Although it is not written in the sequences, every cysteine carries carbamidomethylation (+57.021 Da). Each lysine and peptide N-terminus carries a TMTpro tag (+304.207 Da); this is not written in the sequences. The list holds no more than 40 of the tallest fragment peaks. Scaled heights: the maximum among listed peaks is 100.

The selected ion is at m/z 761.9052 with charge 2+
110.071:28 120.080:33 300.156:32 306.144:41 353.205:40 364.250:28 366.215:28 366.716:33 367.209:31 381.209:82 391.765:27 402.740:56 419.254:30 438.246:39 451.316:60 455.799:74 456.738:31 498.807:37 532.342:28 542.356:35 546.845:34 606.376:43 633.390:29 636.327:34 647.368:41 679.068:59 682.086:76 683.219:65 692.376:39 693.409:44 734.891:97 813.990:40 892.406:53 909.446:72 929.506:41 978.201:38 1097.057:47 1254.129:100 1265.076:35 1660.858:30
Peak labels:
419.254,b1
532.342,b2
647.368,b3
929.506,b6
Call: NIDNPALADIY [low, 40%]; or something else [low, 60%]
Neutral mass: 1521.796 Da

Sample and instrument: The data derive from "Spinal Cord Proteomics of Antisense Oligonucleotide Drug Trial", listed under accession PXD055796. The sample material stems from Homo sapiens. Conditions of this sample: run type: fraction series; material: spinal cord tissue; extract: high-pH reversed-phase peptide fraction; fraction: 56. Digestion was done with trypsin. Recorded with HCD fragmentation (instrument: Orbitrap Astral).